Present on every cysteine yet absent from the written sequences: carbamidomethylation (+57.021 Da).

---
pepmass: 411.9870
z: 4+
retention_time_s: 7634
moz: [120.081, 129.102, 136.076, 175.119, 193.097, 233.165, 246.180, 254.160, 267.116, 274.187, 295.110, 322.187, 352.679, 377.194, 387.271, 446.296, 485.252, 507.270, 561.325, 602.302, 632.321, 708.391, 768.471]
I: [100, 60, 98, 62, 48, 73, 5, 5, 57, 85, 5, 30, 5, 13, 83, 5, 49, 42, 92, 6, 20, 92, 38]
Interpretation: MYGGQVIKPGNIIVR
Probability correct: 90%
Modifications: none
Calculated monoisotopic mass: 1643.9181 Da
Cleavages seen: 5 of 14
Protein: Large ribosomal subunit protein bL27 (rpmA, Q88Q09)
Location: 25-39
Species: Pseudomonas putida
Fragment annotation:
| m/z | ion |
|---|---|
| 175.119 | y1 |
| 274.187 | y2 |
| 387.271 | y3 |
| 768.471 | y7 |
| 295.110 | b2 |
| 507.270 | b10-H2O 2+ |
| 267.116 | a2 |
| 136.076 | Y immonium |
Probable co-eluting peptide: GYRPQFYFR/3 at m/z 411.88, with y2 322.187, b3 377.194, y3 485.252, b5 602.302, y4 632.321

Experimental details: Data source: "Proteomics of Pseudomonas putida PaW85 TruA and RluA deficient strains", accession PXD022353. The material is from Pseudomonas putida KT2440. Recorded for this sample: strain: PaW85 (KT2440 isogenic); material: whole cells; genotype: truA deletion; medium: M9 glucose + casamino acids; time: mid-log phase. Proteolytic enzyme: trypsin. Source instrument: LTQ Orbitrap XL.